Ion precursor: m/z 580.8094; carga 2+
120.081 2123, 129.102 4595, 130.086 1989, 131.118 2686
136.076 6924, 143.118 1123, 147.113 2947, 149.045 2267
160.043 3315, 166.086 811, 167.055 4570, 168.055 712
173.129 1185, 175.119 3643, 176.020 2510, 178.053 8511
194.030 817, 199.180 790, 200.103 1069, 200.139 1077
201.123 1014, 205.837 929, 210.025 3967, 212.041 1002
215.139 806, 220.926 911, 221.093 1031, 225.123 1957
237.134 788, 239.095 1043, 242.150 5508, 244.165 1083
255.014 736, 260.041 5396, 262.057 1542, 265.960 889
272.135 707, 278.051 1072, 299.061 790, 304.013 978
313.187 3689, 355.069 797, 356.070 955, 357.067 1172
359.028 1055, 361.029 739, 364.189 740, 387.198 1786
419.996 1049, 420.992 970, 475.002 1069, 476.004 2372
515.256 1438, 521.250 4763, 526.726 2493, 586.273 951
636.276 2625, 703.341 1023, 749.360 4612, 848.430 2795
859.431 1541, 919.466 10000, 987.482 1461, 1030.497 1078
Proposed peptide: IQAVIDSGVCR (99%)
Formula: C48H85N15O16S; Calculated monoisotopic mass: 1159.6019 Da; Precursor mass error: +2.0 ppm; Intensity explained: 31%; Backbone bonds with an ion: 6 of 10; Order taken from the database: I1-Q2, S7-C10
Assignments:
  175.119 y1
  225.123 b2-NH3
  242.150 b2
  313.187 b3
  515.256 y10-H2O++
  521.250 y5
  636.276 y6
  749.360 y7
  848.430 y8
  919.466 y9
  1030.497 y10-NH3

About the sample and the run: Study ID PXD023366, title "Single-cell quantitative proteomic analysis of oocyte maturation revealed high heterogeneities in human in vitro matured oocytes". Taxonomy: Homo sapiens. Conditions of this sample: material: oocyte (single cell); time: germinal vesicle stage; treatment: none (immature). The proteins had been digested by trypsin. Acquisition: HCD on Q Exactive HF.